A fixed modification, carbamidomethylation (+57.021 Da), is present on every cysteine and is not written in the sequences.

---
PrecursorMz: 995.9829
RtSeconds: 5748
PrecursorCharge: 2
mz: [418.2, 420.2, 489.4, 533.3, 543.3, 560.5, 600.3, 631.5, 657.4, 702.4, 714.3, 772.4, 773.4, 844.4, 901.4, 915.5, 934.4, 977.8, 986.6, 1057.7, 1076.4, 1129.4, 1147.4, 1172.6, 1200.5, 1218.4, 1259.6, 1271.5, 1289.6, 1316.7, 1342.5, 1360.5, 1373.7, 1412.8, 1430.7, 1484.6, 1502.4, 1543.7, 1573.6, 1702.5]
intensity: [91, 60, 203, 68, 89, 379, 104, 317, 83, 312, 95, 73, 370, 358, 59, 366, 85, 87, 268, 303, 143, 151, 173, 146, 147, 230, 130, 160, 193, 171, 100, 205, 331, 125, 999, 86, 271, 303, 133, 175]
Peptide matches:
#1 GGLYGGLGGGSDAAVAAAAADGGR [0.60]
#2 other [0.40]
Observed mass: 1989.951 Da
Labelled peaks: {"y17": 1373.7, "y19": 1543.7, "y16": 1316.7, "y15": 1259.6, "b7-H2O or y7-NH3": 600.3, "b9-H2O": 714.3, "b8-H2O": 657.4, "a5": 420.2}

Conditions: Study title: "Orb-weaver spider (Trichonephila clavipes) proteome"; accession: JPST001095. In terms of species, the sample is from Trichonephila clavipes. The sample: material: dragline silk. Digestion of the proteins employed trypsin. MS/MS acquired on LTQ Orbitrap. Expect fragment mass errors of up to 0.5 m/z.